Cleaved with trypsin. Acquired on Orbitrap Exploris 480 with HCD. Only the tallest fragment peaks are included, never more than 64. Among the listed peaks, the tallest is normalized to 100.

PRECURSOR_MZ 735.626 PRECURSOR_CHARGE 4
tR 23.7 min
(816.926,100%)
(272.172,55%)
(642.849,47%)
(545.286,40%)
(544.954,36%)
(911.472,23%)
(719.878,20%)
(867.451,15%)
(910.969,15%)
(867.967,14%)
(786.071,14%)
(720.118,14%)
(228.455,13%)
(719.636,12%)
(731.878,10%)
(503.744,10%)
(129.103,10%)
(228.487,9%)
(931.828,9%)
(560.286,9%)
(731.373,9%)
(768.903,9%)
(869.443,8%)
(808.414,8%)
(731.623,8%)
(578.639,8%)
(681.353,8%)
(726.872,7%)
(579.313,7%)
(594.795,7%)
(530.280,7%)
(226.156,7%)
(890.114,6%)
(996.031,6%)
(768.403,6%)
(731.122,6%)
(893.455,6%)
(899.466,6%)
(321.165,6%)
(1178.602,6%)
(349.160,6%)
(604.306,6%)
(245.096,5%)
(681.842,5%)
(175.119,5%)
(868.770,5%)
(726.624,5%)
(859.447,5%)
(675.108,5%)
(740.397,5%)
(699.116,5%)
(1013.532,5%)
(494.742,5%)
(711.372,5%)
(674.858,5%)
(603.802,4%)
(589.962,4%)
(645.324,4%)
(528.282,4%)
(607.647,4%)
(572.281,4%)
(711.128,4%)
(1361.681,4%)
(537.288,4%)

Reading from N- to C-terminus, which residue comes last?
Arginine, symbol R.

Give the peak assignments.
175.119 → y(1) +R
272.172 → y(2) +P
572.281 → y(6)
530.280 → y(10)(2+)
642.849 → y(12)(2+) +PK
711.372 → y(13)(2+) +H
768.403 → y(15)(2+) +GG
816.926 → y(16)(2+) +P
544.954 → y(16)(3+)
867.451 → y(17)(2+) +T
578.639 → y(17)(3+)
910.969 → y(18)(2+) +S
607.647 → y(18)(3+)
996.031 → y(20)(2+) +GL
1178.602 → y(25)(2+)
786.071 → y(25)(3+)
245.096 → b(2) +M[+15.9949]P
503.744 → b(12)(2+)
560.286 → b(13)(2+) +L
603.802 → b(14)(2+) +S
731.373 → b(17)(2+) +TPG
890.114 → b(29)(3+)
808.414 → y(16)-17(2+)
494.742 → b(12)-18(2+)
594.795 → b(14)-18(2+)
645.324 → b(15)-18(2+)
731.122 → precursor-18(4+)
226.156 → internal PK
349.160 → internal PGGH
545.286 → y(16)(3+) M+1
604.306 → b(14)(2+) M+1
731.878 → b(17)(2+) M+1
768.903 → y(15)(2+) M+1
911.472 → y(18)(2+) M+1

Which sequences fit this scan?
M[+15.9949]PGGPKPGGGPGLSTPGGHPKPPHRGGGEPR [99%]

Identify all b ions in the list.
b2, b12, b13, b14, b17 and b29.

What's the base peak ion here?
mz=816.926; ion=y(16)(2+); description=the last 16 residues (PGGHPKPPHRGGGEPR), charge 2+